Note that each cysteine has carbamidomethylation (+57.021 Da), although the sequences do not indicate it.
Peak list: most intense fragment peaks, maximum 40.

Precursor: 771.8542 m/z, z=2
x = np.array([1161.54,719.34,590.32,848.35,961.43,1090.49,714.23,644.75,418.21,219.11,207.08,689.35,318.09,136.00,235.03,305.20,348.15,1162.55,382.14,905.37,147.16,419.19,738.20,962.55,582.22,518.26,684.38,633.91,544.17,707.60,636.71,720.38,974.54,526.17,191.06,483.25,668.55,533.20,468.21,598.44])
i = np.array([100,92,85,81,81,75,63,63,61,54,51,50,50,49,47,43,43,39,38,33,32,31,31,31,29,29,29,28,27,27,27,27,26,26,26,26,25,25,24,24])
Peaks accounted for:
147.16: y1 +K
305.20: y3 +SA
418.21: y4 +I
533.20: y5 +D
590.32: y6 +G
719.34: y7 +E
848.35: y8 +E
961.43: y9 +L
1090.49: y10 +E
1161.54: y11 +A
235.03: b2 +YA
382.14: b3 +M[Oxidation]
582.22: b5 +AE
207.08: a2
720.38: y7 M+1
962.55: y9 M+1
1162.55: y11 M+1
Candidate sequences:
* YAM[Oxidation]AELEEGDISAK: secure
Modified residues: oxidation on M3 | Theoretical neutral mass: 1541.6919 Da | Precursor mass error: +1.2 ppm | Share of listed intensity explained: 54% | Protein match: Light-independent protochlorophyllide reductase subunit N (chlN, Q115L3) | Protein's organism: Trichodesmium erythraeum | Order not fixed by the main ion series: Y1-A2, S12-A13

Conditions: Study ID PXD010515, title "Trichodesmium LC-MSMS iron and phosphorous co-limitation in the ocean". Sample species: Trichodesmium erythraeum IMS101. Recorded for this sample: strain: IMS101. The protease used was trypsin. Run on Orbitrap Fusion. The fragment scans are low resolution (about ±0.5 m/z).